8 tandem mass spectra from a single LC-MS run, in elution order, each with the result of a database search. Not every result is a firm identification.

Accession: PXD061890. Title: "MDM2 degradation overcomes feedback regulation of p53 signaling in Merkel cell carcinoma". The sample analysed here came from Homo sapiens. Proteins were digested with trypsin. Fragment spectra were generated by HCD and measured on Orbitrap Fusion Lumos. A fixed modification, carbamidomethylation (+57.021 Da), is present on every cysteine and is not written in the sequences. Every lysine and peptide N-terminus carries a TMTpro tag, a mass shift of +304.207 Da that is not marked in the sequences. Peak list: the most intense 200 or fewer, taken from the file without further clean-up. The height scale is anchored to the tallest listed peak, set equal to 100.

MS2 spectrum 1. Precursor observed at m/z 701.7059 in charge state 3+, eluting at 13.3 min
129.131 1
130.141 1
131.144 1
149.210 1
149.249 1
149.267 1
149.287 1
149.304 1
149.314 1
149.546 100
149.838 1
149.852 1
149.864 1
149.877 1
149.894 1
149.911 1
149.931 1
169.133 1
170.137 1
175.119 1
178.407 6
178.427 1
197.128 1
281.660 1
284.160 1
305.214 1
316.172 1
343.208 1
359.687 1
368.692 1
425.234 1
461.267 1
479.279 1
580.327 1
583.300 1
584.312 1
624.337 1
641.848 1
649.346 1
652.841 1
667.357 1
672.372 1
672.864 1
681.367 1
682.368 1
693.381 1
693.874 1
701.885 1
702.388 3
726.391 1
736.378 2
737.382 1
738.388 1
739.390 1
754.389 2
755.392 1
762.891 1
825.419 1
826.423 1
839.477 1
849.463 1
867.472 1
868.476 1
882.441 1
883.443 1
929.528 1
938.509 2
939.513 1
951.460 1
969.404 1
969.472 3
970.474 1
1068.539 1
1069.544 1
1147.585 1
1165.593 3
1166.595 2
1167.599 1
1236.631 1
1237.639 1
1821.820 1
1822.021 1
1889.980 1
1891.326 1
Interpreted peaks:
175.119 y1
343.208 y3
584.312 y6
681.367 y7
825.419 y9
882.441 y10
969.472 y11
1068.539 y12
1165.593 y13
583.300 y13++
1236.631 y14
479.279 b2
580.327 b3
667.357 b4
754.389 b5
867.472 b6
938.509 b7
951.460 y11-H2O
1147.585 y13-H2O
461.267 b2-H2O
649.346 b4-H2O
736.378 b5-H2O
849.463 b6-H2O
726.391 a5
839.477 a6
305.214 tag ion
129.131 reporter ion
130.141 reporter ion
131.144 reporter ion
682.368 y7 isotope
737.382 b5-H2O isotope
738.388 b5-H2O 2nd isotope
739.390 b5-H2O 3rd isotope
755.392 b5 isotope
826.423 y9 isotope
868.476 b6 isotope
883.443 y10 isotope
939.513 b7 isotope
970.474 y11 isotope
1069.544 y12 isotope
1166.595 y13 isotope
1167.599 y13 2nd isotope
1237.639 y14 isotope
Candidates:
1. SSTSSLAPVSGSGPGPSPAR (prob. 0.90)
Monoisotopic mass: 2102.0929 Da
Precursor error: +1.4 ppm
Protein match: E1A-binding protein p400 (EP400, Q96L91)
Species: Homo sapiens

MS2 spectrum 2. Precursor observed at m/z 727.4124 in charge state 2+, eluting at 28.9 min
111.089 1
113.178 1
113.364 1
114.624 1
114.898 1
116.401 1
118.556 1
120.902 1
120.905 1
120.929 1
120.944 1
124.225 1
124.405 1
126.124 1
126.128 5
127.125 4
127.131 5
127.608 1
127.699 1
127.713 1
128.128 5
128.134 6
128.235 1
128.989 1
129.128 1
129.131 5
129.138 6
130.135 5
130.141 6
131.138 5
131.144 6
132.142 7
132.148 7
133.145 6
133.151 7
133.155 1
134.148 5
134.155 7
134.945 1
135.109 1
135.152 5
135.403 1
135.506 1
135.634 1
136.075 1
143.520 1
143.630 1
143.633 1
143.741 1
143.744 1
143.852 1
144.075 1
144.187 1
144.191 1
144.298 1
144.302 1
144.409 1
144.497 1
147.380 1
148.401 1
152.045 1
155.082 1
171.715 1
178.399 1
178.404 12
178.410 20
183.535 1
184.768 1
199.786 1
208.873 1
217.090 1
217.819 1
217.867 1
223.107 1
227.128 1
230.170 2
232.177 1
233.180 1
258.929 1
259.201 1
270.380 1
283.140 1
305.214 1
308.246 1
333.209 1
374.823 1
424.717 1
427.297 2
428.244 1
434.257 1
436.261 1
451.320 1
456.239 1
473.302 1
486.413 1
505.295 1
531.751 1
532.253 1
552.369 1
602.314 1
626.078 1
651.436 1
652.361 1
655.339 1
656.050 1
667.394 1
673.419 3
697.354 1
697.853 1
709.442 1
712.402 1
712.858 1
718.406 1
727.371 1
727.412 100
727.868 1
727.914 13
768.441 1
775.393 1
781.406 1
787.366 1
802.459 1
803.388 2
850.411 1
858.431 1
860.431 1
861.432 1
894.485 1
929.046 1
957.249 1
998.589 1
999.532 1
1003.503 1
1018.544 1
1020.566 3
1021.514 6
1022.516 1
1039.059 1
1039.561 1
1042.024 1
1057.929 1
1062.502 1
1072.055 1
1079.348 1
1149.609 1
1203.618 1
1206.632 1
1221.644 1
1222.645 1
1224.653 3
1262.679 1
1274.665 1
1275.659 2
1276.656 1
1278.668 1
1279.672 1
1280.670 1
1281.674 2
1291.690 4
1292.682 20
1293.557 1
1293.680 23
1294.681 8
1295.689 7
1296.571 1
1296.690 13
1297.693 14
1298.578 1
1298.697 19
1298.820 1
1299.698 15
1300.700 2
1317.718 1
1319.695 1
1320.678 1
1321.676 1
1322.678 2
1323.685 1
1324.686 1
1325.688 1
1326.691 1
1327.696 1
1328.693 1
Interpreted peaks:
451.320 y1
651.436 y3
802.459 y4
1020.566 y6
434.257 b1
505.295 b2
652.361 b3
803.388 b4
1003.503 b6
775.393 a4
718.406 precursor-H2O++
727.412 precursor++
305.214 tag ion
126.124 reporter ion
126.128 reporter ion
127.125 reporter ion
127.131 reporter ion
128.128 reporter ion
128.134 reporter ion
129.128 reporter ion
129.131 reporter ion
129.138 reporter ion
130.135 reporter ion
130.141 reporter ion
131.138 reporter ion
131.144 reporter ion
132.142 reporter ion
132.148 reporter ion
133.145 reporter ion
133.151 reporter ion
133.155 reporter ion
134.148 reporter ion
134.155 reporter ion
135.152 reporter ion
727.914 precursor++ isotope
Candidates:
1. EAFEISK, carrying a sodium ion in place of a proton (+21.982 Da) at an undetermined site (prob. 0.35)

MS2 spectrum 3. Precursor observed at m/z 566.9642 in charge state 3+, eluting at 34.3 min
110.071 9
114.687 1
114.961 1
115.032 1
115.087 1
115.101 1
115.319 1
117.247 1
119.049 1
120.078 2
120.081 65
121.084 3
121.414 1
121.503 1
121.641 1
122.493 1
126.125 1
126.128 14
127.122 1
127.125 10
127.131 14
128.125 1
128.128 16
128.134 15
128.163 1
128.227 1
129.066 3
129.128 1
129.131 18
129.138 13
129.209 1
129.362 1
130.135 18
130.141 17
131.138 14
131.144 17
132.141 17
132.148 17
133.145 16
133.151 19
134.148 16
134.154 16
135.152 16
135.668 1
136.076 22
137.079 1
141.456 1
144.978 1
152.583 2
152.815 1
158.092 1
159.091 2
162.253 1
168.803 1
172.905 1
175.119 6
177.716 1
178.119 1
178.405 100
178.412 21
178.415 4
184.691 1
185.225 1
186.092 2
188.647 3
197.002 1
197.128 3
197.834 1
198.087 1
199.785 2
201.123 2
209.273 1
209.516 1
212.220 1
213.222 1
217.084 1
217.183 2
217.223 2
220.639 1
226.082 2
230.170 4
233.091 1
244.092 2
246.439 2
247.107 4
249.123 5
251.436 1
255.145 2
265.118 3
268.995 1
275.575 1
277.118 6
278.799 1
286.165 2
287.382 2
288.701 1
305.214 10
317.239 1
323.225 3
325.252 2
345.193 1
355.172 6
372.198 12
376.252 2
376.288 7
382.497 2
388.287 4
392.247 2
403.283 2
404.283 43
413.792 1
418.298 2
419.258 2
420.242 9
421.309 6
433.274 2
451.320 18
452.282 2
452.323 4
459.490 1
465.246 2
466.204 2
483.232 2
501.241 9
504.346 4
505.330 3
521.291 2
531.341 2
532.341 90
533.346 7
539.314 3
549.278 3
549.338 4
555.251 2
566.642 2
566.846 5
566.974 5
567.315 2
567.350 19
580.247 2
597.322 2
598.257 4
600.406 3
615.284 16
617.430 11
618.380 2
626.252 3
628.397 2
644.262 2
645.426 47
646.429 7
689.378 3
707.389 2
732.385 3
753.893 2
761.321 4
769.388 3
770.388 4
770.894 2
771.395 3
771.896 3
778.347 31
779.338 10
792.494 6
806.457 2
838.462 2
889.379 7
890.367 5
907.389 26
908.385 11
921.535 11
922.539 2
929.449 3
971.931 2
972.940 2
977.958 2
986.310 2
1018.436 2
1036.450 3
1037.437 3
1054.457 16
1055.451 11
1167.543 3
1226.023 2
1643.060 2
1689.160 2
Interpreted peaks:
175.119 y1
372.198 y3
501.241 y4
615.284 y5
778.347 y6
907.389 y7
1054.457 y8
1167.543 y9
404.283 b1
532.341 b2
645.426 b3
792.494 b4
921.535 b5
158.092 y1-NH3
355.172 y3-NH3
483.232 y4-H2O
598.257 y5-NH3
761.321 y6-NH3
889.379 y7-H2O
890.367 y7-NH3
1036.450 y8-H2O
1037.437 y8-NH3
628.397 b3-NH3
376.288 a1
504.346 a2
617.430 a3
198.087 internal NT[-18.0106]
226.082 internal NE-H2O
244.092 internal NE
249.123 internal FE-CO
277.118 internal FE
120.081 imm. F
136.076 imm. Y
305.214 tag ion
126.125 reporter ion
126.128 reporter ion
127.122 reporter ion
127.125 reporter ion
127.131 reporter ion
128.125 reporter ion
128.128 reporter ion
128.134 reporter ion
129.128 reporter ion
129.131 reporter ion
129.138 reporter ion
130.135 reporter ion
130.141 reporter ion
131.138 reporter ion
131.144 reporter ion
132.141 reporter ion
132.148 reporter ion
133.145 reporter ion
133.151 reporter ion
134.148 reporter ion
134.154 reporter ion
135.152 reporter ion
121.084 imm. F isotope
137.079 imm. Y isotope
533.346 b2 isotope
646.429 b3 isotope
908.385 y7 isotope
922.539 b5 isotope
Candidates:
1. VQIFEYNENT[-18.0106]R (prob. 0.90)
Monoisotopic mass: 1697.8698 Da
Precursor error: +0.6 ppm
Protein match: Nucleoporin SEH1 (SEH1L, Q96EE3)
Species: Homo sapiens

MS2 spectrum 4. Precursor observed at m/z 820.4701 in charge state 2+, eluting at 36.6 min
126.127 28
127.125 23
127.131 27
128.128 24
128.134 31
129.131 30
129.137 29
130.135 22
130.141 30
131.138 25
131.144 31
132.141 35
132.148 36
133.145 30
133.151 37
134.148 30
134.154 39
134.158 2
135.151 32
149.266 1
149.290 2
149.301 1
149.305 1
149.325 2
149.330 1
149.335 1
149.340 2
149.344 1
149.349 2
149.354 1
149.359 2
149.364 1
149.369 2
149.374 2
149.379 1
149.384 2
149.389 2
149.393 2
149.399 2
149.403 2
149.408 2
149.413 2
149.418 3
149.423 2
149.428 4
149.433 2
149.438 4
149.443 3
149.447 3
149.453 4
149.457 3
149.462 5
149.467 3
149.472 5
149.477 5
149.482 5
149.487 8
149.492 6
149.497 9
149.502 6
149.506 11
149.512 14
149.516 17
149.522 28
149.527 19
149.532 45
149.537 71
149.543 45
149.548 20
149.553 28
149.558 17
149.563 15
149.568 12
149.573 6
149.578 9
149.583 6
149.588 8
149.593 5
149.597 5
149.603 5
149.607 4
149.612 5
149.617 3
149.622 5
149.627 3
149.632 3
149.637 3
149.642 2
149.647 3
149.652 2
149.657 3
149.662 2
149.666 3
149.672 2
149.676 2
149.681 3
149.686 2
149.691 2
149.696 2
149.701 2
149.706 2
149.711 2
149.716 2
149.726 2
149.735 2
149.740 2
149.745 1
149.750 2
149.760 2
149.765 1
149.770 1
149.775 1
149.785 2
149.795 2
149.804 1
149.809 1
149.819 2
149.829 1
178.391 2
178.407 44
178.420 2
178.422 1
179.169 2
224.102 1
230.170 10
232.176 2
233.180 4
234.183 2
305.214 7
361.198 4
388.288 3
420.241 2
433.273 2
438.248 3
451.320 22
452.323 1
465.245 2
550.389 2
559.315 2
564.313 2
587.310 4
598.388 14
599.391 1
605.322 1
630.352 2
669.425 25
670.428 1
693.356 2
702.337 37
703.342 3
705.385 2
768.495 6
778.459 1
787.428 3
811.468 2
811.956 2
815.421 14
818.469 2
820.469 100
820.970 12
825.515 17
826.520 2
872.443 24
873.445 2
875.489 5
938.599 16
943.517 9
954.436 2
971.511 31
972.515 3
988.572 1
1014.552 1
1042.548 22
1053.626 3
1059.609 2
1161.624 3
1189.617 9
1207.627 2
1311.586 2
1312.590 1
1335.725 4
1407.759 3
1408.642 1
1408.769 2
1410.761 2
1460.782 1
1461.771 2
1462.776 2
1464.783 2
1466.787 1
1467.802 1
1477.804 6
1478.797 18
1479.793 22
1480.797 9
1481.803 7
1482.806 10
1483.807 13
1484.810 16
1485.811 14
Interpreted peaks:
451.320 y1
598.388 y2
669.425 y3
768.495 y4
825.515 y5
938.599 y6
1053.626 y7
587.310 b3
702.337 b4
815.421 b5
872.443 b6
971.511 b7
1042.548 b8
1189.617 b9
559.315 a3
787.428 a5
943.517 a7
1014.552 a8
1161.624 a9
811.468 precursor-H2O++
811.956 precursor-NH3++
820.469 precursor++
305.214 tag ion
126.127 reporter ion
127.125 reporter ion
127.131 reporter ion
128.128 reporter ion
128.134 reporter ion
129.131 reporter ion
129.137 reporter ion
130.135 reporter ion
130.141 reporter ion
131.138 reporter ion
131.144 reporter ion
132.141 reporter ion
132.148 reporter ion
133.145 reporter ion
133.151 reporter ion
134.148 reporter ion
134.154 reporter ion
134.158 reporter ion
135.151 reporter ion
452.323 y1 isotope
599.391 y2 isotope
670.428 y3 isotope
703.342 b4 isotope
820.970 precursor++ isotope
826.520 y5 isotope
873.445 b6 isotope
972.515 b7 isotope
Candidates:
1. N[-17.0265]GQDLGVAFK (prob. 0.60)
2. NGQ[-17.0265]DLGVAFK (prob. 0.15)

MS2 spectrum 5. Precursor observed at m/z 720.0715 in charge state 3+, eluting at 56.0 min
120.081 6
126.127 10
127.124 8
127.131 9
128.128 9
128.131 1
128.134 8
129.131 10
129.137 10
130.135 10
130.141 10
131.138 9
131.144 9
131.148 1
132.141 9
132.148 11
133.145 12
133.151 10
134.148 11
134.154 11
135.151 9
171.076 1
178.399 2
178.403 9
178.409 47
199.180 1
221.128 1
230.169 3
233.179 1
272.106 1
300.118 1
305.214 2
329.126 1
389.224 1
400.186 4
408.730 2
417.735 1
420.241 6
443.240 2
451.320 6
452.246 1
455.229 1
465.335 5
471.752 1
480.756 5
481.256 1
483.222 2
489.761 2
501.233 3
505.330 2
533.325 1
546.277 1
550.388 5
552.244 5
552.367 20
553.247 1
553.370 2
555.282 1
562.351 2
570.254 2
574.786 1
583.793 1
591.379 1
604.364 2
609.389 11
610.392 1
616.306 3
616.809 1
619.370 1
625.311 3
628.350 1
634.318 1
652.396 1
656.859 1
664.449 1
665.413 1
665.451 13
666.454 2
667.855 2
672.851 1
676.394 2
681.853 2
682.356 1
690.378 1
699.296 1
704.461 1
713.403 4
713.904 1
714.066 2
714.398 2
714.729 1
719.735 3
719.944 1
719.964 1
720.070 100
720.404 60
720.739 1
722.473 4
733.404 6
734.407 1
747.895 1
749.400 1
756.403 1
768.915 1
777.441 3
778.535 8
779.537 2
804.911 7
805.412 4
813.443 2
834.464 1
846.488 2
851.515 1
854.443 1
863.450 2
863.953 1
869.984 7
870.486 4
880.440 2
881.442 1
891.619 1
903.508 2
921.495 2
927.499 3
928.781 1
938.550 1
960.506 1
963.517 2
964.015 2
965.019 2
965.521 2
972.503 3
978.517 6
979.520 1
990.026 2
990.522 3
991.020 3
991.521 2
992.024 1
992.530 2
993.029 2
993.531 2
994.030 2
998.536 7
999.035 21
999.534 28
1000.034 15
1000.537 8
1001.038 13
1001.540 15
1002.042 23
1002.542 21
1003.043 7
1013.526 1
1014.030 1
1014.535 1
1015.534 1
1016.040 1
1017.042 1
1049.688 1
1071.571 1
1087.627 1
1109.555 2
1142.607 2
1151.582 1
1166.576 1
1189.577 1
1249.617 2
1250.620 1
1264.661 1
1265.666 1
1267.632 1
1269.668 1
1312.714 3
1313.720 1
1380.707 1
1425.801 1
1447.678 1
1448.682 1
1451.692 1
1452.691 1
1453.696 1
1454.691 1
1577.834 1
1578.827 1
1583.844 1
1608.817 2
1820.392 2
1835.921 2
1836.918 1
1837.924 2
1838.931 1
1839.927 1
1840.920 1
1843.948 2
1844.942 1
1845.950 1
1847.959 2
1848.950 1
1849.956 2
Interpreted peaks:
451.320 y1
550.388 y2
972.503 y6
1071.571 y7
1142.607 y8
628.350 y9++
1312.714 y10
656.859 y10++
1425.801 y11
713.403 y11++
813.443 y13++
869.984 y14++
420.241 b1
533.325 b2
604.364 b3
733.404 b4
846.488 b5
903.508 b6
1087.627 b8
1608.817 b13
768.915 y12-H2O++
505.330 a2
714.066 precursor-H2O+++
720.070 precursor+++
305.214 tag ion
126.127 reporter ion
127.124 reporter ion
127.131 reporter ion
128.128 reporter ion
128.131 reporter ion
128.134 reporter ion
129.131 reporter ion
129.137 reporter ion
130.135 reporter ion
130.141 reporter ion
131.138 reporter ion
131.144 reporter ion
131.148 reporter ion
132.141 reporter ion
132.148 reporter ion
133.145 reporter ion
133.151 reporter ion
134.148 reporter ion
134.154 reporter ion
135.151 reporter ion
713.904 y11++ isotope
714.398 precursor-H2O+++ isotope
714.729 precursor-H2O+++ 2nd isotope
720.404 precursor+++ isotope
720.739 precursor+++ 2nd isotope
734.407 b4 isotope
870.486 y14++ isotope
1313.720 y10 isotope
Candidates:
1. DLAEIGIAVGNNDVK + a sodium ion in place of a proton (+21.982 Da) (site open) (prob. 0.90)
Protein match: Kinesin-1 heavy chain (KIF5B, P33176)
Species: Homo sapiens

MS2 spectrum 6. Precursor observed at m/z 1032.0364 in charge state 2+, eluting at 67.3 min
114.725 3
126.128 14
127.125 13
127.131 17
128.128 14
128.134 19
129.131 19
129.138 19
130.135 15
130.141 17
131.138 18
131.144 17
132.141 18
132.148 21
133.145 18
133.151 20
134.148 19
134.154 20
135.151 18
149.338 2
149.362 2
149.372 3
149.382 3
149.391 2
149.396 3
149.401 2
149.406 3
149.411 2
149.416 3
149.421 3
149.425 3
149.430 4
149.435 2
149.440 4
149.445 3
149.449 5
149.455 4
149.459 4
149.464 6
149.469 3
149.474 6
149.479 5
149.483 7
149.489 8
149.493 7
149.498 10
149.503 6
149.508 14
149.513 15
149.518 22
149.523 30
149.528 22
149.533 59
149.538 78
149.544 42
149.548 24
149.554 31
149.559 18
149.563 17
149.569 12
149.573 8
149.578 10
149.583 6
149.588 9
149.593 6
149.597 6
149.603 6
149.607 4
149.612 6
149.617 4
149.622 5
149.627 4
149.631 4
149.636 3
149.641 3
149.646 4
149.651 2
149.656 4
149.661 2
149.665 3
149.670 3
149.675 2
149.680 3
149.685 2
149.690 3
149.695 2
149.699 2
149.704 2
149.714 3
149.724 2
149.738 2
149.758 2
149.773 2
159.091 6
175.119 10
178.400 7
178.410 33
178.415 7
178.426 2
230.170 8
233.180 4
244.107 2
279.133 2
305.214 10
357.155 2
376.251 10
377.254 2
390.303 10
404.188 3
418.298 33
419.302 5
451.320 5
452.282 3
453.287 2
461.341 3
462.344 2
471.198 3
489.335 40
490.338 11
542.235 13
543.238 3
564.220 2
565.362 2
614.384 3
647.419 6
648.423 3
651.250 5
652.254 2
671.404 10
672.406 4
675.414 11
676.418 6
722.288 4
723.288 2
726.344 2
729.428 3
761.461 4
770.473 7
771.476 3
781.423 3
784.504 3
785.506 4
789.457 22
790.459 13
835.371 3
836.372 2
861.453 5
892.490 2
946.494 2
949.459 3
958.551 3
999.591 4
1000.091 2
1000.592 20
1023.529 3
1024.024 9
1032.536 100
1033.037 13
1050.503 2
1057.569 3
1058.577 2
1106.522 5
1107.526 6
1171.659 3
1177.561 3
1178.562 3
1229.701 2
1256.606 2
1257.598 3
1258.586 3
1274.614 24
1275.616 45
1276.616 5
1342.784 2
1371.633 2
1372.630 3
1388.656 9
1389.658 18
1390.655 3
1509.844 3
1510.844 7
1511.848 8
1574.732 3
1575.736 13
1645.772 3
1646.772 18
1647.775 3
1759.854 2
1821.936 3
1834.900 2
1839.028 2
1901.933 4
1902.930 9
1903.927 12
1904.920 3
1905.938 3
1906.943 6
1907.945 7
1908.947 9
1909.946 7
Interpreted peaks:
175.119 y1
404.188 y4
564.220 y5
651.250 y6
722.288 y7
835.371 y8
1106.522 y11
1177.561 y12
1274.614 y13
1388.656 y14
1574.732 y15
1645.772 y16
418.298 b1
489.335 b2
675.414 b3
789.457 b4
1256.606 y13-H2O
1257.598 y13-NH3
1371.633 y14-NH3
390.303 a1
461.341 a2
647.419 a3
761.461 a4
1023.529 precursor-NH3++
159.091 imm. W
305.214 tag ion
126.128 reporter ion
127.125 reporter ion
127.131 reporter ion
128.128 reporter ion
128.134 reporter ion
129.131 reporter ion
129.138 reporter ion
130.135 reporter ion
130.141 reporter ion
131.138 reporter ion
131.144 reporter ion
132.141 reporter ion
132.148 reporter ion
133.145 reporter ion
133.151 reporter ion
134.148 reporter ion
134.154 reporter ion
135.151 reporter ion
419.302 b1 isotope
490.338 b2 isotope
648.423 a3 isotope
652.254 y6 isotope
676.418 b3 isotope
723.288 y7 isotope
790.459 b4 isotope
836.372 y8 isotope
1107.526 y11 isotope
1178.562 y12 isotope
1372.630 y14-NH3 isotope
Candidates:
1. LAWNPAGTLLASCGGDR (prob. 0.99)
Monoisotopic mass: 2062.0590 Da
Precursor error: -0.4 ppm
Protein match: Probable cytosolic iron-sulfur protein assembly protein CIAO1 (CIAO1, O76071)
Species: Homo sapiens

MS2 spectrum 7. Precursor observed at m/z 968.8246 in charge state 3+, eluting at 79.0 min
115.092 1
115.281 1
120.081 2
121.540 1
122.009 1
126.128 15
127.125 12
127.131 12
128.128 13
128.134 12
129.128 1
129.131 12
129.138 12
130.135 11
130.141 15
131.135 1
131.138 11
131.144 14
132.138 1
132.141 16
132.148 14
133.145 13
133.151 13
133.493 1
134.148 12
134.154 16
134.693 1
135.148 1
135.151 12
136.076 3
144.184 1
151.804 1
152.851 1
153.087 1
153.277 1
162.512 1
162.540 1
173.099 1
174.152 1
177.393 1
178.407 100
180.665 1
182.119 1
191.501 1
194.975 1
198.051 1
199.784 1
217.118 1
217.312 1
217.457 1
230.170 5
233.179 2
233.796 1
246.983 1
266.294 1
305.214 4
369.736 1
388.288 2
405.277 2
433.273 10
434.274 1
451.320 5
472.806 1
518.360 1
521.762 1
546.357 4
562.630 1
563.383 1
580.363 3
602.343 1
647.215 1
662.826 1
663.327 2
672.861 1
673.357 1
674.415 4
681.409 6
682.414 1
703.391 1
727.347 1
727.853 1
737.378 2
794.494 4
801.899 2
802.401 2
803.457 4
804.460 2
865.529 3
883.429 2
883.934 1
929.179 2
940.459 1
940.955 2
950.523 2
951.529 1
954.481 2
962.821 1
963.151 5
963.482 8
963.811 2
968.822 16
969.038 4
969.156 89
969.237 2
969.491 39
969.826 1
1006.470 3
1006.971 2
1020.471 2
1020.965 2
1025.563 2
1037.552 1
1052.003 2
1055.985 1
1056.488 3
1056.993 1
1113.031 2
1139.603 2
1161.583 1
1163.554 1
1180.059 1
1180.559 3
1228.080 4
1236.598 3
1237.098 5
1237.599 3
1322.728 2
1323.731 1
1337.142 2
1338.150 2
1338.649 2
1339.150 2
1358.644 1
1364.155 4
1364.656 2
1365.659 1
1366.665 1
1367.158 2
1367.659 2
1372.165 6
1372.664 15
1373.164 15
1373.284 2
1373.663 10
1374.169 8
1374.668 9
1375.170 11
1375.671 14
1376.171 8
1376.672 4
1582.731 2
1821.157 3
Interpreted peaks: -
Candidates: no peptide assigned

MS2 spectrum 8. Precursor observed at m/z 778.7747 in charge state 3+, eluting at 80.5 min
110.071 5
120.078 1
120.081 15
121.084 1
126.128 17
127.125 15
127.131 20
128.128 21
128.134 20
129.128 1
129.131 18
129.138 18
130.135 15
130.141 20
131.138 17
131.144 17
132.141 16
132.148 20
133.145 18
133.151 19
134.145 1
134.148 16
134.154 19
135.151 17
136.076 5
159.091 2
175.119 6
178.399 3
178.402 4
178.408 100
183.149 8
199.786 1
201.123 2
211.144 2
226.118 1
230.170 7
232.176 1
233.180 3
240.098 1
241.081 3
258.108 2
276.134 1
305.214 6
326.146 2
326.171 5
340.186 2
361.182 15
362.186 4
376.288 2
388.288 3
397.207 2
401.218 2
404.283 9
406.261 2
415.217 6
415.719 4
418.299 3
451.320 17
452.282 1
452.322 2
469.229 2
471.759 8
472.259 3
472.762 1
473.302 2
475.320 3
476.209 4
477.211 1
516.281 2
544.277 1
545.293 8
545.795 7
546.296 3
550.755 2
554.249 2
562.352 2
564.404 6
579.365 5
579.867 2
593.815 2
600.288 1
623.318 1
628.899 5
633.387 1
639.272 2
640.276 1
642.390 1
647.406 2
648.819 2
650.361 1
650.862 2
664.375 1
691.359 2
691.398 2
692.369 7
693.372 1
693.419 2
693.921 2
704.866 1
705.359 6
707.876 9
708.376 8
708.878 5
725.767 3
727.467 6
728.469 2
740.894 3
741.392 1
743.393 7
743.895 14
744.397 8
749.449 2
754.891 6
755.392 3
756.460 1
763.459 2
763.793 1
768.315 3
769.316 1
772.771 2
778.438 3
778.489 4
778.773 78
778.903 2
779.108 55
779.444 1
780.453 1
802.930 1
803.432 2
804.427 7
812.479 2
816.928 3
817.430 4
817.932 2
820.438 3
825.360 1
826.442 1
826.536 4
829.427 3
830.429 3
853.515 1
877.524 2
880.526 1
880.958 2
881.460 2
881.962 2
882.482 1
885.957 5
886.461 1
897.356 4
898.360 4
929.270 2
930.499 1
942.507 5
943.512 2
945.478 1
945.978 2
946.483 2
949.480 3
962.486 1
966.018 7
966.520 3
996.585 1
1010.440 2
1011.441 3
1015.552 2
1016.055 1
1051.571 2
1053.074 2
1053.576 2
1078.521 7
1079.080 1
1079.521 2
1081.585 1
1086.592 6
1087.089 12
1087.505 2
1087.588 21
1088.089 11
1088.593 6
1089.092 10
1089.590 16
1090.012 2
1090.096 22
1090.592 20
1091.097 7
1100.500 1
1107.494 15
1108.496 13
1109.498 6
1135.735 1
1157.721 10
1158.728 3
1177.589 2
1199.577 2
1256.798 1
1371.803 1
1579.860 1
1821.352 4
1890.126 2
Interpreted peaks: -
Candidates: unidentified